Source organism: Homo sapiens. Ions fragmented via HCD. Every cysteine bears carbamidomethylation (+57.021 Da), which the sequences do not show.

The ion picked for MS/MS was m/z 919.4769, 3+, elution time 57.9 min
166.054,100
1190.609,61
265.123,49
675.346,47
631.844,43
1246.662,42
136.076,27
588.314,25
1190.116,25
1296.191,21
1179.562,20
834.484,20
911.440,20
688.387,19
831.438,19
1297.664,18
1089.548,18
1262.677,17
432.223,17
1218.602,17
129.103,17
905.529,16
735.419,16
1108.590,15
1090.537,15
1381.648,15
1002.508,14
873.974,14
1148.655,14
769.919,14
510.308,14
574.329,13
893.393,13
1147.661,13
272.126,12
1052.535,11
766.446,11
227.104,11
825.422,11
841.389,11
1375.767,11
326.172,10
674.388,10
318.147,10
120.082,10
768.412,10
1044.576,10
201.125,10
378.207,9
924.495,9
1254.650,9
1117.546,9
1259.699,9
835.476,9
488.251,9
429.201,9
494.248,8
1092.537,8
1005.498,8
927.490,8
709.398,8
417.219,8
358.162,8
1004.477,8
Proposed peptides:
1) IKHENIVALEDIYESPNHLYLVM(ox), secure, 99%
Modified residues: oxidation on M23 | Elemental formula: C125H194N30O38S | Calculated monoisotopic mass: 2755.3891 Da | Bonds covered: 13 of 22 | Protein match: Calcium/calmodulin-dependent protein kinase type 1D (CAMK1D, Q8IU85) | Taxon: Homo sapiens | Neutral mass: 2755.409 Da | Stretches of unproven order: I1-I6, L9-E10, P16-L19
Peaks accounted for: imm Y at 136.076, y1 at 166.054, y2-CH4SO at 201.125, y2 at 265.123, LED internal at 358.162, y3 at 378.207, ALED internal at 429.201, b10 2+ at 574.329, b11 2+ at 631.844, b12 2+ at 688.387, b6 at 735.419, b13 2+ at 769.919, b14-H2O 2+ at 825.422, b7 at 834.484, b8 at 905.529, y8 at 1002.508, y9 at 1089.548, b19 2+ at 1108.590, b10 at 1147.661, b10 isotope at 1148.655, b20 2+ at 1190.116, b20 2+ isotope at 1190.609, y10 at 1218.602, b21 2+ at 1246.662, b11 at 1262.677, b22 2+ at 1296.191, b12 at 1375.767, y11 at 1381.648